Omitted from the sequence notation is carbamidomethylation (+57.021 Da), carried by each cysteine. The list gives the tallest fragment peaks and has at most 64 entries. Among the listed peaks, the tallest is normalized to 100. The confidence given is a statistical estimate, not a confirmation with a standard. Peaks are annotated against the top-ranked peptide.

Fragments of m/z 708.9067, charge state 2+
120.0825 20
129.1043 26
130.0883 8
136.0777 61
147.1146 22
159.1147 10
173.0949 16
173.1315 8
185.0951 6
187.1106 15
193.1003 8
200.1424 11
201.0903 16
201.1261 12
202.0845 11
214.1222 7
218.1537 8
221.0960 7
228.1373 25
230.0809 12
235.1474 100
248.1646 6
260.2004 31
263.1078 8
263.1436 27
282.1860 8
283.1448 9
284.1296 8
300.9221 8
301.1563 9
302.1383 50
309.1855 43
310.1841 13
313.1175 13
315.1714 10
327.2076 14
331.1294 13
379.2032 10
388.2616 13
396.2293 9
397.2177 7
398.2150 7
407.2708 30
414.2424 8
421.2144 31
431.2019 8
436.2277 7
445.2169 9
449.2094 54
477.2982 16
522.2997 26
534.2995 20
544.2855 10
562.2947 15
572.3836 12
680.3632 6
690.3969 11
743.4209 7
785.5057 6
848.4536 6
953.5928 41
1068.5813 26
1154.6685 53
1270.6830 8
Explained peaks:
y1-H2O 129.1043
y1-NH3 130.0883
Y immonium 136.0777
y1 147.1146
y2-H2O 200.1424
y2-NH3 201.1261
int. GGS 202.0845
int. VGG 214.1222
y2 218.1537
a2 235.1474
b2 263.1436
int. PAN 283.1448
int. VGGS 301.1563
y4 388.2616
y10^2 477.2982
y6 572.3836
y8 785.5057
y10 953.5928
y13 1154.6685
b14 1270.6830
Proposed sequence: YVGGSPANVAIGLAK
Probability correct: 0.90
Other candidates: n/a
Mods: none | Theoretical neutral mass: 1415.7773 Da | Explained intensity: 40% | Bond coverage: 7 of 14 | Source protein: 5-dehydro-2-deoxygluconokinase (iolC, A0A1D2KH85) | Position in protein: 41-55 | Species: Brochothrix thermosphacta | Observed mass: 1415.799 Da | Residues the ladder does not order: Y1-V2, G3-S5, P6-A7, N8-V9, A10-I11, G12-L13

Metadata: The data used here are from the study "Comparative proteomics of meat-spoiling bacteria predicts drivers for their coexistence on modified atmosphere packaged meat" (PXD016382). Experimental condition: material: bacterial cells; medium: meat simulation medium; time: exponential growth phase. Cleaved with trypsin. The fragmentation method was HCD, and the measurements were made on Q Exactive HF-X.